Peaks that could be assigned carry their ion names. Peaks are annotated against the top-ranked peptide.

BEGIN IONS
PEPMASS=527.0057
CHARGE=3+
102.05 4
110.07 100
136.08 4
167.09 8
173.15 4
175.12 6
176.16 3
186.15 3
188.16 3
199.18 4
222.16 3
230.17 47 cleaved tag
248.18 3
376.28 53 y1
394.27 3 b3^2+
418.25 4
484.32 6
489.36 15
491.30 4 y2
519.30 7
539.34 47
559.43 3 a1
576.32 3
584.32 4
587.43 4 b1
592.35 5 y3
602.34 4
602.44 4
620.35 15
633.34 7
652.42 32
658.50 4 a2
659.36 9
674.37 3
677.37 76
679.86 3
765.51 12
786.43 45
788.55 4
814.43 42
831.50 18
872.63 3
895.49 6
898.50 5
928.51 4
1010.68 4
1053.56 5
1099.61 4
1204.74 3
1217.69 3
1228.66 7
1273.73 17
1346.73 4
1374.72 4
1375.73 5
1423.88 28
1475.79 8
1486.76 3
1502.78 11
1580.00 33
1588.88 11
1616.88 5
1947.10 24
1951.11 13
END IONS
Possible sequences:
1) [+229.1629]-K[+229.1629]VTLSTDK[+229.1629] 0.90
Modifications: a TMT 6/10/11-plex tag on the N-terminus, a TMT 6/10/11-plex tag on K1 and a TMT 6/10/11-plex tag on K8 | Calculated monoisotopic mass: 1577.9961 Da | Precursor error: -0.5 ppm | Intensity explained: 15% | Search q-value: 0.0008 | Measured neutral mass: 1577.995 Da | Order not shown by the fragments: V2-T3, L4-S5

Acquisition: Origin (species): Homo sapiens. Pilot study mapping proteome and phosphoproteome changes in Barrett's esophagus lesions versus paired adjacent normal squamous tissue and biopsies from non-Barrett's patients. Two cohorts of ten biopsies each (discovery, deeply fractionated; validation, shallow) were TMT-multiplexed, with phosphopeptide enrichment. Experimental condition: material: esophageal biopsy; multiplexed: Barrett's esophagus, paired adjacent normal and non-Barrett's control biopsies. The protease used was trypsin. Analysis was carried out on Q Exactive HF-X. Note that fragments of known charge are reported as if singly charged.